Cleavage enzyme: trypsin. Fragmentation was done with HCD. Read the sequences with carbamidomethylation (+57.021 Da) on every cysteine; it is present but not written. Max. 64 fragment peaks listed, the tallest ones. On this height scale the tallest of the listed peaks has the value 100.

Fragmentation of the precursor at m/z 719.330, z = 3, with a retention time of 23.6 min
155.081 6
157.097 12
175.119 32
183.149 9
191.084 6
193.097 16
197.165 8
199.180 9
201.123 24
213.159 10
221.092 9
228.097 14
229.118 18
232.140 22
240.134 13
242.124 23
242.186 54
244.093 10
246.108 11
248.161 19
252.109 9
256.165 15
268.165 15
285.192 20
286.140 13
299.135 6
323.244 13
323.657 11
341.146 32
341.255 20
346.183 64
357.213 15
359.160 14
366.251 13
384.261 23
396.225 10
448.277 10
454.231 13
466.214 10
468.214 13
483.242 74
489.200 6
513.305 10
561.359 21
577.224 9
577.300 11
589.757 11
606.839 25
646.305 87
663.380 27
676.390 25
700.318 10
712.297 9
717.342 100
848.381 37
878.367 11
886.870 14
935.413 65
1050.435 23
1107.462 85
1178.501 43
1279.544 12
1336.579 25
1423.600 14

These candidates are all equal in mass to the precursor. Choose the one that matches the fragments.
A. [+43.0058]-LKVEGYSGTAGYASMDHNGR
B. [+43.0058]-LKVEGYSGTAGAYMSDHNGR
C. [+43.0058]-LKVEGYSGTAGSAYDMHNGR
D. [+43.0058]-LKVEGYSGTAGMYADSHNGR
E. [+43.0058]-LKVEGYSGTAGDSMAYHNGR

E: [+43.0058]-LKVEGYSGTAGDSMAYHNGR.

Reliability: 0.99
Ion assignments:
ion	m/z
b1	157.097
y1	175.119
internal GY-CO	193.097
internal VE-CO	201.123
internal GY	221.092
internal SGT-H2O	228.097
internal VE	229.118
y2	232.140
y4++	242.124
internal AGD	244.093
internal SGT	246.108
internal HN	252.109
b2-NH3	268.165
b2	285.192
internal VEG	286.140
y5++	323.657
y3	346.183
internal KVE	357.213
b3-H2O	366.251
b3	384.261
y4-NH3	466.214
y8++	468.214
y4	483.242
b4	513.305
y11++	589.757
y5	646.305
y6-NH3	700.318
y14++	712.297
y6	717.342
y7	848.381
y17++	886.870
y8	935.413
y9	1050.435
y10	1107.462
y11	1178.501
y12	1279.544
y13	1336.579
y14	1423.600